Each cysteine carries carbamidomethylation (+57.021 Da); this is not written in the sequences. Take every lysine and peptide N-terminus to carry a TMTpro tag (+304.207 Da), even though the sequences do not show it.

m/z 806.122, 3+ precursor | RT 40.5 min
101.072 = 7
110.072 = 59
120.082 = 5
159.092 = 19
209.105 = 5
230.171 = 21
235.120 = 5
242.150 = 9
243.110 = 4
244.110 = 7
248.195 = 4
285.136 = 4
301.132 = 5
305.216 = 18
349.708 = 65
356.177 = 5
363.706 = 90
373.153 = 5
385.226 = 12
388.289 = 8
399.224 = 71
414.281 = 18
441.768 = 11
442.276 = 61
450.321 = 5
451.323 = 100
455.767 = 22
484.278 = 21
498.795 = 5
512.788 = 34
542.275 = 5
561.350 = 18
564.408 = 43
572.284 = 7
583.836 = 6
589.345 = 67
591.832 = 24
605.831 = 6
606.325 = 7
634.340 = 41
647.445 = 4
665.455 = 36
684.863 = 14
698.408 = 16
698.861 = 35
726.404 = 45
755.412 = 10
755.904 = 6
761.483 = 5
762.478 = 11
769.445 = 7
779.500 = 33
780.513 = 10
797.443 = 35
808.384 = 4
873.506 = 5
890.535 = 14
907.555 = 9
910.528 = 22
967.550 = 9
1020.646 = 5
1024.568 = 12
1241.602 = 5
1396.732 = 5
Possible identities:
- HFHALGGWGELQNTIK [confident, 99%]
Calculated monoisotopic mass: 2415.3308 Da; Explained intensity: 82%; Cleavages seen: 15 of 15; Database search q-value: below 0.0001; Source protein: Leukotriene A-4 hydrolase (Lta4h, P24527); Taxon: Mus musculus; Order not shown by the fragments: none
Ion assignments: 101.072 = Q immonium | 110.072 = H immonium | 120.082 = F immonium | 159.092 = W immonium | 209.105 = int HA | 242.150 = int LQ | 243.110 = int QN | 244.110 = int GW | 285.136 = int FH | 301.132 = int GGW | 305.216 = tag ion | 363.706 = b3^2 | 373.153 = int WGE | 399.224 = b4^2 | 414.281 = a1 | 442.276 = b1 | 451.323 = y1 | 455.767 = b5^2 | 484.278 = b6^2 | 512.788 = b7^2 | 561.350 = a2 | 564.408 = y2 | 589.345 = b2 | 605.831 = b8^2 | 634.340 = b9^2 | 647.445 = y3-H2O | 665.455 = y3 | 698.408 = a3 | 698.861 = b10^2 | 726.404 = b3 | 755.412 = b11^2 | 761.483 = y4-H2O | 762.478 = y4-NH3 | 769.445 = a4 | 779.500 = y4 | 797.443 = b4 | 890.535 = y5-NH3 | 907.555 = y5 | 910.528 = b5 | 967.550 = b6 | 1020.646 = y6 | 1024.568 = b7

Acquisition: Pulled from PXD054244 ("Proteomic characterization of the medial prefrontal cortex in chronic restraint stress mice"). The sample derives from Mus musculus. Conditions of this sample: material: medial prefrontal cortex. The digestion used trypsin. The measurements were made on Orbitrap Fusion Lumos.